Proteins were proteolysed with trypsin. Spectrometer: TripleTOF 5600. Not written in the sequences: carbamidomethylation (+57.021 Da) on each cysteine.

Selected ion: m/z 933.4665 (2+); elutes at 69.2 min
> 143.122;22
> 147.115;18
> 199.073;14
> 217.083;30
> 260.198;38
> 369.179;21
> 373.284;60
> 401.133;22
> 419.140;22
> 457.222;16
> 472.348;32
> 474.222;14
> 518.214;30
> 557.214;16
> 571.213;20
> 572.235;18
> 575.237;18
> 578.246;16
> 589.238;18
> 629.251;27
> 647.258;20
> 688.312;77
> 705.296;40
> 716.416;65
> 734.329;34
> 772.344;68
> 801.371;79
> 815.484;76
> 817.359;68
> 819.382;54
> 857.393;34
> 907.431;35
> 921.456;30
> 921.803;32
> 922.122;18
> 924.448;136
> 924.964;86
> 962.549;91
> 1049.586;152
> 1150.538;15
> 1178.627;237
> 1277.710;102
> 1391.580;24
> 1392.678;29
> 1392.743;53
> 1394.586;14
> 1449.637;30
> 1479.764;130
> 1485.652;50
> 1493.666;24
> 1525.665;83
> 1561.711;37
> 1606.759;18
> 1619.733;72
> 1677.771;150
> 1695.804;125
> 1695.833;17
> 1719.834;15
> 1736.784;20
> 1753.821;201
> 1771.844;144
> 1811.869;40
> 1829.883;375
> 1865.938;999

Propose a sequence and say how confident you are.
1) GISESDVESFVDEVLLK, probability 90%

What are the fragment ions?
147.115 y1 | 260.198 y2 | 373.284 y3 | 472.348 y4 | 716.416 y6 | 815.484 y7 | 962.549 y8 | 1049.586 y9 | 1178.627 y10 | 1277.710 y11 | 1392.743 y12 | 1479.764 y13 | 1695.833 y15 | 474.222 b5 | 589.238 b6 | 688.312 b7 | 817.359 b8 | 1150.538 b11 | 1394.586 b13 | 1493.666 b14 | 1606.759 b15 | 1719.834 b16 | 369.179 b4-H2O | 924.964 parent-NH3^2 | 1865.938 parent | 419.140 internal-SESD

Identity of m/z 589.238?
Ion b6 is the peak at m/z 589.238: the first 6 residues (GISESD), charge 1+.

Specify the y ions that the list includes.
y1, y2, y3, y4, y6, y7, y8, y9, y10, y11, y12, y13 and y15.

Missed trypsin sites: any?
The peptide contains none.

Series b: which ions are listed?
b5, b6, b7, b8, b11, b13, b14, b15 and b16.